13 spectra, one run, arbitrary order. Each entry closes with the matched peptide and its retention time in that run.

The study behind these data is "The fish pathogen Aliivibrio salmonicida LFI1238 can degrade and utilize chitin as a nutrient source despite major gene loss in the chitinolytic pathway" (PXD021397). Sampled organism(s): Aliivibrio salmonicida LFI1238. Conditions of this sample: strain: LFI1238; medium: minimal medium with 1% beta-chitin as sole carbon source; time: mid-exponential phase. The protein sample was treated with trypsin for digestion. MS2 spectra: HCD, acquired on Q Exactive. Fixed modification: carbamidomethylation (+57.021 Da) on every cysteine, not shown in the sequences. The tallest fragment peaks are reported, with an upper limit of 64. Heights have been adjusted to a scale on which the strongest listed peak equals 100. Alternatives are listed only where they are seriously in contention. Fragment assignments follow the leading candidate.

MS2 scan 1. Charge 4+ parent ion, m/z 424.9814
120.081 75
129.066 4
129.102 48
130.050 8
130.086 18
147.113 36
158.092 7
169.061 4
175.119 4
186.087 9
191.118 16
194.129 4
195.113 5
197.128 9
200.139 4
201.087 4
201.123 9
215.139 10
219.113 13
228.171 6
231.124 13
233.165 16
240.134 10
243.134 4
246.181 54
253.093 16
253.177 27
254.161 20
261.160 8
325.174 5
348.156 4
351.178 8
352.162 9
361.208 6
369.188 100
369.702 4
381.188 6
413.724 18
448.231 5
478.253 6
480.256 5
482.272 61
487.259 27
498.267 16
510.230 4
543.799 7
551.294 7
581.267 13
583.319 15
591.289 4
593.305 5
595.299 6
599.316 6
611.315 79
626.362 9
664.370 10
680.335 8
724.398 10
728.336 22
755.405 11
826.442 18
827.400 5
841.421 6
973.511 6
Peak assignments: 120.081 immonium F, 129.102 y(1)-H2O, 130.086 y(1)-NH3, 147.113 y(1), 191.118 int(FA-CO), 201.087 int(AE), 215.139 int(LE-CO), 219.113 int(FA), 228.171 y(2)-H2O, 233.165 int(IF-CO), 243.134 int(LE), 246.181 y(2), 253.093 int(HD), 254.161 b(2), 261.160 int(IF), 325.174 y(8)+++, 348.156 int(FAE), 351.178 b(3)-H2O, 352.162 b(3)-NH3, 361.208 y(3), 369.188 b(3), 381.188 int(KHD), 413.724 y(7)++, 478.253 y(8)-H2O++, 480.256 y(4)-H2O, 482.272 b(4), 487.259 y(8)++, 498.267 y(4), 510.230 int(EKHD), 543.799 y(9)++, 583.319 a(5), 593.305 b(5)-H2O, 599.316 y(10)-H2O++, 611.315 b(5), 626.362 y(5), 724.398 b(6), 755.405 y(6), 826.442 y(7), 973.511 y(8)
Sequence: RPDLEIFAEKHDVK 0.99
Recorded at 19.4 min

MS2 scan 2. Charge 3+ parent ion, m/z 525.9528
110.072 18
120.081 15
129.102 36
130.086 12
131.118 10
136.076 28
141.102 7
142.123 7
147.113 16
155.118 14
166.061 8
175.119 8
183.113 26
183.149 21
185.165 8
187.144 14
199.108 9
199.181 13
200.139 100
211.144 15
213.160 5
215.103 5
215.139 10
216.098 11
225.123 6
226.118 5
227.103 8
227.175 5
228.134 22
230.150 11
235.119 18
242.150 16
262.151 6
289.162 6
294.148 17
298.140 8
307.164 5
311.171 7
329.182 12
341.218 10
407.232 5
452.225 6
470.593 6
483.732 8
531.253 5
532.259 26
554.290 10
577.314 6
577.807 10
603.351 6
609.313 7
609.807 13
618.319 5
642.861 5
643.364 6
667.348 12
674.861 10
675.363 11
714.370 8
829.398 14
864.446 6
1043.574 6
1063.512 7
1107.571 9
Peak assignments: 129.102 y(1)-H2O, 130.086 y(1)-NH3, 147.113 y(1), 200.139 a(2), 228.134 b(2), 230.150 y(2)-CH4SO, 294.148 y(2), 311.171 y(5)++, 329.182 int(LQS), 341.218 b(3), 407.232 y(3), 554.290 y(10)++, 609.313 y(11)-H2O++, 609.807 y(11)-NH3++, 618.319 y(11)++, 642.861 y(12)-CH4SO++, 643.364 y(12)-CH4SO++ iso1, 674.861 y(12)++, 675.363 y(12)++ iso1, 864.446 y(7), 1043.574 y(10)-CH4SO, 1107.571 y(10)
Sequence: NLLQSGVDKDVIM(+15.99)K 0.99
Recorded at 23.4 min

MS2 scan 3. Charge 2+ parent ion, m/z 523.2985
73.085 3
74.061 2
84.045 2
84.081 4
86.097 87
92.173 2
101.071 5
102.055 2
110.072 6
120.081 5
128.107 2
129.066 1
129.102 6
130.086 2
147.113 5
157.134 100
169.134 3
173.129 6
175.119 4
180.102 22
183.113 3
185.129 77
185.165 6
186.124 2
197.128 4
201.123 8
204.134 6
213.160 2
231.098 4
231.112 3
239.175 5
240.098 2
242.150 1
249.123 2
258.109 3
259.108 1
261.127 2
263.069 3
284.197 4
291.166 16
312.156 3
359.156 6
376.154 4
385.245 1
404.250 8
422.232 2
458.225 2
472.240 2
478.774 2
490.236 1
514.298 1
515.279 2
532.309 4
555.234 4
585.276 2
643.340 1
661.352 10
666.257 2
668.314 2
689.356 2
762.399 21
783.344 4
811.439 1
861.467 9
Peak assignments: 74.061 immonium T, 84.045 immonium E-H2O, 84.081 immonium K-NH3, 86.097 immonium L/I, 101.071 immonium Q, 102.055 immonium E, 129.102 y(1)-H2O, 130.086 y(1)-NH3, 147.113 y(1), 157.134 a(2), 173.129 int(VT-CO), 183.113 int(VT-H2O), 185.129 b(2), 185.165 int(LV-CO), 186.124 y(2)-H2O, 201.123 int(VT), 204.134 y(2), 213.160 int(LV), 231.098 int(TE), 240.098 int(EQ-H2O), 242.150 int(QL), 258.109 int(EQ), 284.197 b(3), 291.166 y(3), 359.156 int(TEQ), 385.245 b(4), 404.250 y(4), 422.232 y(8)-H2O++, 458.225 int(VTEQ), 472.240 int(TEQL), 478.774 y(9)-H2O++, 514.298 precursor-H2O++, 515.279 y(5)-NH3, 532.309 y(5), 643.340 y(6)-H2O, 661.352 y(6), 762.399 y(7), 861.467 y(8)
Sequence: ALVTEQLSGK 0.99
Looks chimeric with: LM(+15.99)DLGCYR (2+), giving 175.119 y(1), 261.127 b(2), 376.154 b(3), 555.234 y(4), 668.314 y(5), 783.344 y(6)
Recorded at 19.5 min

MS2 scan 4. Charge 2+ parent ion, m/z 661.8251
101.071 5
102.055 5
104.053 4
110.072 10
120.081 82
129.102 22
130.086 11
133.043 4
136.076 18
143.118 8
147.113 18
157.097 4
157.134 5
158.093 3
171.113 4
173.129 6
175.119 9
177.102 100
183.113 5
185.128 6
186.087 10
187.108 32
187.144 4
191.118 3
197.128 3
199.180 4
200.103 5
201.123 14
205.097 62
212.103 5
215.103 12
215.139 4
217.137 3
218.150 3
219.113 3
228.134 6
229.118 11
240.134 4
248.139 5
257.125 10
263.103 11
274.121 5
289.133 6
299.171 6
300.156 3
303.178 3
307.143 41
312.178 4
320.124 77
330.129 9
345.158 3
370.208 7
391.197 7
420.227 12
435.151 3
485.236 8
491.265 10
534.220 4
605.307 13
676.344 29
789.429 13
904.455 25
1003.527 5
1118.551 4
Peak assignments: 120.081 immonium F, 129.102 y(1)-H2O, 130.086 y(1)-NH3, 133.043 immonium C(cam), 147.113 y(1), 157.134 int(IA-CO), 158.093 int(AN-CO), 177.102 a(2), 185.128 int(IA), 186.087 int(AN), 187.108 int(DV-CO), 201.123 int(DI-CO), 205.097 b(2), 215.103 int(DV), 229.118 int(DI), 257.125 int(ANA), 263.103 int(FD), 274.121 int(LC), 289.133 y(2)-H2O, 299.171 int(IAN), 300.156 int(DIA), 307.143 y(2), 320.124 b(3), 330.129 int(DVD), 345.158 int(ALC), 370.208 int(IANA), 420.227 y(3), 491.265 y(4), 534.220 b(5), 605.307 y(5), 676.344 y(6), 789.429 y(7), 904.455 y(8), 1003.527 y(9), 1118.551 y(10)
Sequence: GFDVDIANALCK 0.99
Recorded at 42.7 min

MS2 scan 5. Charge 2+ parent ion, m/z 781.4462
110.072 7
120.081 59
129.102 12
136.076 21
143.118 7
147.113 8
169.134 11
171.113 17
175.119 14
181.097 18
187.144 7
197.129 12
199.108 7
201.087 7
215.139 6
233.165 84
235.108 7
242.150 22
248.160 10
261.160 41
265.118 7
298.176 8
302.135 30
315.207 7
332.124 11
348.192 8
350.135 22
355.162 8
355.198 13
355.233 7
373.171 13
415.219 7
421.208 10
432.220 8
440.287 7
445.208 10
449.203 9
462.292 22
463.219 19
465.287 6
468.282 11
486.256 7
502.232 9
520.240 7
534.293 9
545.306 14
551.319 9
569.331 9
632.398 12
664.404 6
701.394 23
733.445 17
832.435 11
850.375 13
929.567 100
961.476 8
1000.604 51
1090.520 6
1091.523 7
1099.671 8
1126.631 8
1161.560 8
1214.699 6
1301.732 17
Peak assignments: 120.081 immonium F, 129.102 y(1)-H2O, 143.118 int(VA-CO), 147.113 y(1), 169.134 int(PV-CO), 171.113 int(VA), 187.144 int(IT-CO), 197.129 int(PV), 215.139 int(IT), 233.165 a(2), 235.108 int(FS), 248.160 y(2), 261.160 b(2), 298.176 int(PVT), 302.135 int(SDV), 332.124 int(FSD-H2O), 348.192 b(3), 350.135 int(FSD), 355.198 int(PVTG), 373.171 int(SDVA), 445.208 b(4)-H2O, 449.203 int(FSDV), 462.292 y(4), 463.219 b(4), 465.287 y(9)++, 468.282 int(PVTGI), 569.331 int(PVTGIT), 632.398 y(6), 733.445 y(7), 929.567 y(9), 1000.604 y(10), 1099.671 y(11), 1214.699 y(12), 1301.732 y(13)
Sequence: LFSDVAPVTGITLTK 0.99
Recorded at 45.0 min

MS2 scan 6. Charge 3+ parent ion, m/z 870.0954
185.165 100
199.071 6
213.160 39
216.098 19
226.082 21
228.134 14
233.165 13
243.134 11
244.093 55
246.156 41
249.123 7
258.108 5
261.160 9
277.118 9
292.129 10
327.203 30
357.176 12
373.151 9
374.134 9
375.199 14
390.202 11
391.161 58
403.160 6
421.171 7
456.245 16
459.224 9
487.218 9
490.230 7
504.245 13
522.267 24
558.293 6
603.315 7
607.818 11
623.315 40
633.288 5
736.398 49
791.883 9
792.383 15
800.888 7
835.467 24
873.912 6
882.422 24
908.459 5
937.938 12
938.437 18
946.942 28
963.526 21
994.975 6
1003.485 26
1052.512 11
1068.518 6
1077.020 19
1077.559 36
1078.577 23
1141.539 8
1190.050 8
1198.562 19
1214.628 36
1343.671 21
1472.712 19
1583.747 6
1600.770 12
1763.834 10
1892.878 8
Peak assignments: 185.165 a(2), 213.160 b(2), 216.098 int(NE-CO), 226.082 int(NE-H2O), 228.134 int(IN), 233.165 int(FI-CO), 243.134 int(IE), 244.093 int(NE), 246.156 y(2), 249.123 int(TF), 258.108 int(QE), 261.160 int(FI), 277.118 int(EF), 292.129 int(YQ), 327.203 b(3), 357.176 int(INE), 373.151 int(NEF-H2O), 375.199 y(3), 390.202 int(EFI), 391.161 int(NEF), 403.160 int(EYQ-H2O), 421.171 int(EYQ), 456.245 b(4), 504.245 int(INEF), 522.267 y(4), 603.315 b(5), 607.818 y(10)++, 623.315 y(5), 736.398 y(6), 791.883 y(13)-H2O++, 792.383 y(13)-NH3++, 800.888 y(13)++, 835.467 y(7), 873.912 y(14)-NH3++, 882.422 y(14)++, 937.938 y(15)-H2O++, 938.437 y(15)-NH3++, 946.942 y(15)++, 963.526 y(8), 994.975 y(16)-NH3++, 1003.485 y(16)++, 1077.020 y(17)++, 1077.559 y(9), 1141.539 y(18)++, 1190.050 y(19)-NH3++, 1198.562 y(19)++, 1214.628 y(10), 1343.671 y(11), 1472.712 y(12), 1583.747 y(13)-NH3, 1600.770 y(13), 1763.834 y(14), 1892.878 y(15)
Sequence: VINEFIEYQEEHNQVLTFEAR 0.99
Recorded at 43.1 min

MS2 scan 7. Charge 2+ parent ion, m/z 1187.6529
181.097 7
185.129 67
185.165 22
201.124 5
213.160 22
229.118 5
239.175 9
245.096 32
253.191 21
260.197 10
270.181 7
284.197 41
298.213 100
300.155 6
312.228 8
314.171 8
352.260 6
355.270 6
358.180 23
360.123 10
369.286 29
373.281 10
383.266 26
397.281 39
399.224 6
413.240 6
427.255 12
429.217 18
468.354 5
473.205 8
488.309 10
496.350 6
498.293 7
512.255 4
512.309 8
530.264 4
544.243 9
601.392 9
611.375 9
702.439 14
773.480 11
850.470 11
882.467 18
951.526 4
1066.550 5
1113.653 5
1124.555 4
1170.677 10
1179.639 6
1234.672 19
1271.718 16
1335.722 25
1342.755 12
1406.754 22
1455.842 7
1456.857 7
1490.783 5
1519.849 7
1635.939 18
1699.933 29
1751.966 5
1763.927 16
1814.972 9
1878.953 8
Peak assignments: 185.129 b(2), 185.165 int(LV-CO), 201.124 int(LD-CO), 213.160 int(LV), 229.118 int(LD), 245.096 int(PM(+15.99)), 260.197 y(2), 284.197 int(ALV), 298.213 b(3), 312.228 int(LVV), 314.171 int(VVD), 355.270 y(3)-H2O, 358.180 int(PM(+15.99)L), 360.123 int(DPM(+15.99)), 369.286 a(4), 373.281 y(3), 383.266 int(ALVV), 397.281 b(4), 427.255 int(LVVD), 429.217 int(PM(+15.99)LA), 468.354 a(5), 473.205 int(DPM(+15.99)L), 488.309 y(4), 496.350 b(5), 530.264 int(PM(+15.99)LAT), 601.392 y(5), 611.375 b(6), 702.439 y(6), 773.480 y(7), 850.470 y(17)-CH4SO++, 882.467 y(17)++, 1113.653 y(11)-CH4SO, 1170.677 y(12)-CH4SO, 1179.639 b(12)-H2O, 1234.672 y(12), 1271.718 y(13)-CH4SO, 1335.722 y(13), 1342.755 y(14)-CH4SO, 1406.754 y(14), 1455.842 y(15)-CH4SO, 1456.857 y(15)-CH4SO iso1, 1519.849 y(15), 1699.933 y(17)-CH4SO, 1763.927 y(17), 1878.953 y(18)
Sequence: IALVVDPM(+15.99)LATGGSM(+15.99)IATLDLLK 0.99
Recorded at 61.5 min

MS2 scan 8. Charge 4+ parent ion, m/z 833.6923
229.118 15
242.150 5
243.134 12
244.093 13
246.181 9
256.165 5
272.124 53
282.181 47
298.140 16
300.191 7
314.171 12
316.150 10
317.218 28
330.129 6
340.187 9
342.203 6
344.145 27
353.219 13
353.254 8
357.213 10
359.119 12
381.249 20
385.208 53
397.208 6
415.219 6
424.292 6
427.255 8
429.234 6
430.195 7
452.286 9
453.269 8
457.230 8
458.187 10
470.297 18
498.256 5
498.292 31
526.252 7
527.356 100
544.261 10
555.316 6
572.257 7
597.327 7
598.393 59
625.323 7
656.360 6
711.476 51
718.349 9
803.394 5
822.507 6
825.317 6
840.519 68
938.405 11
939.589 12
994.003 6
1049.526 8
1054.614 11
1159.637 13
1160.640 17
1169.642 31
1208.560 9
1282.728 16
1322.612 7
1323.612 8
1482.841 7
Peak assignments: 229.118 int(ID), 243.134 int(EL), 246.181 y(2), 272.124 b(3), 282.181 int(LAP), 298.140 int(IDS-H2O), 300.191 y(3)-NH3, 314.171 int(AEL), 316.150 int(IDS), 317.218 y(3), 330.129 int(DDV), 342.203 int(LLD), 344.145 int(LDD), 353.219 int(APIA), 357.213 a(4), 381.249 int(PIAV), 385.208 b(4), 415.219 int(DSLV), 427.255 int(AELL), 429.234 int(IDSL), 430.195 int(NIDS), 457.230 int(LLDD), 470.297 y(9)++, 498.292 b(5), 527.356 y(5), 555.316 b(6), 598.393 y(6), 656.360 b(7), 711.476 y(7), 803.394 b(8), 822.507 y(8)-H2O, 840.519 y(8), 939.589 y(9), 1054.614 y(10), 1169.642 y(11), 1208.560 b(12), 1282.728 y(12), 1322.612 b(13), 1323.612 b(13) iso1, 1482.841 y(14)
Sequence: AAELLGTM(+15.99)QGGYNIDSLVSLLDDVELAPIAVK 0.99
Recorded at 77.5 min

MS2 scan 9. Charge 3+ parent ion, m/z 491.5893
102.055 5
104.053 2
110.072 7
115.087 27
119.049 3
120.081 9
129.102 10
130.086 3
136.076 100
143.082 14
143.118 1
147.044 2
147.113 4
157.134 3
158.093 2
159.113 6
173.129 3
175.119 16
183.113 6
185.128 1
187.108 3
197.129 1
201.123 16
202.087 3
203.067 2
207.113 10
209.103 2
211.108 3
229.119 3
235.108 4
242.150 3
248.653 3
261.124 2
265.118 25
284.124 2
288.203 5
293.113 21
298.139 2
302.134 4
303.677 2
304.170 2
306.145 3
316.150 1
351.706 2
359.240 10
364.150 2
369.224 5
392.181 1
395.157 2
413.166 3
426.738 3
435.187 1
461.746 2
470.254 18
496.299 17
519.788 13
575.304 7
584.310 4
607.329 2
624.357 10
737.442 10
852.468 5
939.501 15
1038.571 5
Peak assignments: 102.055 immonium E, 110.072 immonium H, 115.087 a(2), 136.076 immonium Y, 143.082 b(2), 157.134 int(AI-CO), 158.093 y(1)-NH3, 159.113 int(VS-CO), 175.119 y(1), 185.128 int(AI), 187.108 int(VS), 201.123 int(EV-CO), 203.067 int(SD), 207.113 int(AY-CO), 209.103 int(HA), 211.108 int(EV-H2O), 229.119 int(EV), 235.108 int(AY), 242.150 int(LQ), 248.653 y(4)++, 265.118 int(YE-CO), 284.124 int(VSD-H2O), 288.203 y(2), 293.113 int(YE), 298.139 int(EVS-H2O), 302.134 int(VSD), 304.170 y(5)-NH3++, 306.145 b(3), 316.150 int(EVS), 359.240 y(3), 364.150 int(AYE), 369.224 y(6)++, 392.181 int(YEV), 426.738 y(7)++, 435.187 b(4), 461.746 y(8)-NH3++, 470.254 y(8)++, 496.299 y(4), 519.788 y(9)++, 575.304 y(10)-H2O++, 584.310 y(10)++, 607.329 y(5)-NH3, 624.357 y(5), 737.442 y(6), 852.468 y(7), 939.501 y(8), 1038.571 y(9)
Sequence: AAYEVSDLQHAIR 0.99
Recorded at 25.2 min

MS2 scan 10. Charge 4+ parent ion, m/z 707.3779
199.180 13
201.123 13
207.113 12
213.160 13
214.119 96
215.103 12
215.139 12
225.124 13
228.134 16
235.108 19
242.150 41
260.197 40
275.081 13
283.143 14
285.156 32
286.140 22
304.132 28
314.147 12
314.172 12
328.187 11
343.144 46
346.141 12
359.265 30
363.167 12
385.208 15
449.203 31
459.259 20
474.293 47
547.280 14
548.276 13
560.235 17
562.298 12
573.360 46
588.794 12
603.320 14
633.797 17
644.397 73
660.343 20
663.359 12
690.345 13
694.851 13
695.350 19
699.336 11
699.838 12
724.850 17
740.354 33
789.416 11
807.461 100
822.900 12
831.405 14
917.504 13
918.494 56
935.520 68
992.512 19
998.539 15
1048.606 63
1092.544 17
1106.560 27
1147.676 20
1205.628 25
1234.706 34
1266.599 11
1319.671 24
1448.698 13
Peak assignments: 201.123 int(LS), 207.113 int(YA-CO), 213.160 int(VI), 214.119 b(2), 215.103 int(VD), 228.134 int(QV), 235.108 int(YA), 242.150 int(LQ), 260.197 y(2), 275.081 int(NC), 285.156 b(3), 286.140 int(AVD), 314.147 int(ANQ), 314.172 int(VDV), 328.187 int(DVL), 359.265 y(3), 363.167 int(QYA), 385.208 int(AVDV), 449.203 int(YAVD), 459.259 y(8)-H2O++, 474.293 y(4), 573.360 y(5), 603.320 b(11)++, 644.397 y(6), 660.343 b(12)++, 740.354 b(13)++, 807.461 y(7), 831.405 b(15)-H2O++, 917.504 y(8)-H2O, 918.494 y(8)-NH3, 935.520 y(8), 1048.606 y(9), 1092.544 b(10), 1147.676 y(10), 1205.628 b(11), 1234.706 y(11), 1319.671 b(12)
Sequence: NVANQVIHTDLNCLSVLQYAVDVLK 0.99
Recorded at 62.5 min

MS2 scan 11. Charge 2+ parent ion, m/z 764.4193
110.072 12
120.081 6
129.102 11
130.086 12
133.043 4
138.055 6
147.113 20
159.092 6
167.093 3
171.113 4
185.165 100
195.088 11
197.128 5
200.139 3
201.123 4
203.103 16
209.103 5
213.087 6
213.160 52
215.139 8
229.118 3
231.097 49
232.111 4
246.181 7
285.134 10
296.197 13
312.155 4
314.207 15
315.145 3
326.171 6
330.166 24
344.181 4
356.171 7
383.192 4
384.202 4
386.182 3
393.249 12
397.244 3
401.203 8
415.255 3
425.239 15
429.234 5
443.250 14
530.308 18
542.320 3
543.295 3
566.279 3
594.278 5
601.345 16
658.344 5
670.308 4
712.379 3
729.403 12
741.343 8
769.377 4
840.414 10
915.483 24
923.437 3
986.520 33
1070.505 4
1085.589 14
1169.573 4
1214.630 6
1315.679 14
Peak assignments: 110.072 immonium H, 120.081 immonium F, 129.102 y(1)-H2O, 130.086 y(1)-NH3, 147.113 y(1), 159.092 immonium W, 171.113 int(VA), 185.165 a(2), 197.128 int(IT-H2O), 201.123 int(EV-CO), 203.103 int(TE-CO), 209.103 int(AH), 213.087 int(TE-H2O), 213.160 b(2), 215.139 int(IT), 229.118 int(EV), 231.097 int(TE), 246.181 y(2), 285.134 int(HF), 296.197 b(3)-H2O, 312.155 int(TEV-H2O), 314.207 b(3), 315.145 int(WQ), 326.171 int(ITE-H2O), 330.166 int(TEV), 344.181 int(ITE), 356.171 int(AHF), 384.202 int(HFV), 386.182 int(AWQ), 393.249 y(3), 401.203 int(TEVA), 415.255 a(4), 425.239 b(4)-H2O, 443.250 b(4), 530.308 y(4), 542.320 b(5), 543.295 y(9)++, 601.345 y(5), 658.344 y(11)++, 712.379 y(6)-NH3, 729.403 y(6), 915.483 y(7), 986.520 y(8), 1085.589 y(9), 1214.630 y(10), 1315.679 y(11)
Sequence: VITEVAWQAHFVK 0.99
Recorded at 30.5 min

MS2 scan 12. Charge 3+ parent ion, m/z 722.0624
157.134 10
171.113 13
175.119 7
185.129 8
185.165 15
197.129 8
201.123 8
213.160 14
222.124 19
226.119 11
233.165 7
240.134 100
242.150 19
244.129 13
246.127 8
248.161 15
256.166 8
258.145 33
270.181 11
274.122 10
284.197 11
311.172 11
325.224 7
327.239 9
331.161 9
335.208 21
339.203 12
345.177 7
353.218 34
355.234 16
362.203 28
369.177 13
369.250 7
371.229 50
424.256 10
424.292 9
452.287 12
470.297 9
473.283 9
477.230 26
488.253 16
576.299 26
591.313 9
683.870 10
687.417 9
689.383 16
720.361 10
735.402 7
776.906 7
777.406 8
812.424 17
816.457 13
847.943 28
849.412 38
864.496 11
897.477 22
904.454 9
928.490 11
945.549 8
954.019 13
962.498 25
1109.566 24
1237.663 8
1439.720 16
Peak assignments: 157.134 int(AI-CO), 171.113 int(VA), 185.129 int(AI), 185.165 int(IV-CO), 201.123 int(IS), 213.160 int(IV), 240.134 b(2)-H2O, 242.150 int(VAA), 244.129 int(DK), 246.127 int(IC-CO), 248.161 y(2), 256.166 int(AAI), 258.145 b(2), 274.122 int(IC), 284.197 int(IVA), 331.161 int(SDK), 345.177 y(3)-NH3, 353.218 b(3)-H2O, 355.234 int(IVAA), 362.203 y(3), 371.229 b(3), 452.287 b(4)-H2O, 470.297 b(4), 477.230 y(4), 576.299 y(5), 689.383 y(6), 720.361 y(12)++, 776.906 y(13)++, 777.406 y(13)++ iso1, 812.424 y(14)++, 847.943 y(15)++, 849.412 y(7), 897.477 y(16)++, 954.019 y(17)++, 962.498 y(8), 1109.566 y(9), 1237.663 y(10), 1439.720 y(12)
Sequence: EKIVAAISDKFICIVDNTK 0.99
Recorded at 42.1 min

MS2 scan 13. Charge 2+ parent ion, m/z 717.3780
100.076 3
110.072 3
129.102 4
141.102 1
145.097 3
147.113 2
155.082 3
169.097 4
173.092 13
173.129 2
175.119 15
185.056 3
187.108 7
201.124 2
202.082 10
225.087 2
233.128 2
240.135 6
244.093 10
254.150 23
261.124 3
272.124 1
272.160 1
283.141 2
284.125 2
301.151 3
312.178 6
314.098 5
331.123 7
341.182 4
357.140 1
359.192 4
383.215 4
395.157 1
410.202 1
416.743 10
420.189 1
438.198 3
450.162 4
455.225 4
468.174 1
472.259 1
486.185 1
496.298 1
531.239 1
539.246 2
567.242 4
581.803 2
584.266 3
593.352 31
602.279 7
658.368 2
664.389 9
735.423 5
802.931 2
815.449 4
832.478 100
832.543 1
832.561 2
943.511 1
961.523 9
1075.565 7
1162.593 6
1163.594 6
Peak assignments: 110.072 immonium H, 141.102 int(PA-CO), 145.097 a(2), 155.082 b(2)-H2O, 169.097 int(PA), 173.092 b(2), 173.129 int(TV-CO), 175.119 y(1), 187.108 int(VS), 201.124 int(TV), 202.082 int(SN), 240.135 int(PAA), 244.093 int(NE), 254.150 b(3)-H2O, 272.160 b(3), 283.141 int(VSN-H2O), 301.151 int(VSN), 312.178 y(2), 331.123 int(SNE), 341.182 b(4)-H2O, 359.192 b(4), 383.215 y(3), 416.743 y(8)++, 455.225 b(5)-H2O, 472.259 y(9)-H2O++, 496.298 y(4), 581.803 y(11)++, 584.266 b(6)-H2O, 593.352 y(5), 602.279 b(6), 664.389 y(6), 735.423 y(7), 815.449 y(8)-NH3, 832.478 y(8), 943.511 y(9)-H2O, 961.523 y(9), 1075.565 y(10), 1162.593 y(11), 1163.594 y(11) iso1
Sequence: ATVSNEPAAPLAHR 0.99
Recorded at 14.8 min